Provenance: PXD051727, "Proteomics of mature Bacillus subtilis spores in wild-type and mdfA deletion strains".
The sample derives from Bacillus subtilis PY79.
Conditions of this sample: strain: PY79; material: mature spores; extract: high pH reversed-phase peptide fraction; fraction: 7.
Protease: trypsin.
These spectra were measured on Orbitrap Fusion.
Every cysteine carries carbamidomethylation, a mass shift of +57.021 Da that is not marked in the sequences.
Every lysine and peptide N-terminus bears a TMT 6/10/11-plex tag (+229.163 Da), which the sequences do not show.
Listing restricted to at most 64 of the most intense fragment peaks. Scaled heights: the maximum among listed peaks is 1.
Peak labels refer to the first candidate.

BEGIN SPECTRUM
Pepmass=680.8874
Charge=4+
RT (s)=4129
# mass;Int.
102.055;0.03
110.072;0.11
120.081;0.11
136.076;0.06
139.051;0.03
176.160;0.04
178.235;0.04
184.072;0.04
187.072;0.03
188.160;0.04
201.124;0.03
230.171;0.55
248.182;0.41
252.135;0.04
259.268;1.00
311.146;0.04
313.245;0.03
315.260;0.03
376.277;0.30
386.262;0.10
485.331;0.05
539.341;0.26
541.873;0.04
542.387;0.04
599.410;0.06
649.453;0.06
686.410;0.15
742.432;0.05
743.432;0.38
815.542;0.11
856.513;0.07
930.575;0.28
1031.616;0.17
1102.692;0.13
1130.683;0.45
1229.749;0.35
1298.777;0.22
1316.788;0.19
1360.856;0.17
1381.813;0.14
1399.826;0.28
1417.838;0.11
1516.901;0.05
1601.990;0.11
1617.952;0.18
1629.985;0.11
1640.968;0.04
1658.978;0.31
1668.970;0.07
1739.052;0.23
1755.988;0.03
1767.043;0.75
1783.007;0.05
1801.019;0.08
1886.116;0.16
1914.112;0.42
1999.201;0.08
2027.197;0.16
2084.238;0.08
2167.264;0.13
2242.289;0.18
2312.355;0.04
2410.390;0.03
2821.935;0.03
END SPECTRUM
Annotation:
| m/z | ion |
|---|---|
| 376.277 | y1+ |
| 539.341 | y2+ |
| 686.410 | y3+ |
| 743.432 | y4+ |
| 856.513 | y5+ |
| 815.542 | b3+ |
| 930.575 | b4+ |
| 1031.616 | b5+ |
| 1130.683 | b6+ |
| 1229.749 | b7+ |
| 1316.788 | b8+ |
| 1417.838 | b9+ |
| 1516.901 | b10+ |
| 1298.777 | b8-H2O+ |
| 1399.826 | b9-H2O+ |
| 1801.019 | b13-CH4SO+ |
| 1914.112 | b14-CH4SO+ |
| 315.260 | a1+ |
| 1102.692 | a6+ |
| 120.081 | imm F |
| 136.076 | imm Y |
| 230.171 | cleaved tag |
Top candidate: LKDDTVVSTVM[Oxidation]SNLGFYK
Reliability: high, 90%
Mods: oxidation on M11
Chemical formula: C114[13C]12H205N24[15N]3O36S
Precursor mass error: +4.8 ppm
Cleavages seen: 13 of 17
Source protein: Phosphoglucosamine mutase (glmM, O34824)
Residues: 275-292
Species: Bacillus subtilis
Stretches of unproven order: L1-D3, M11-N13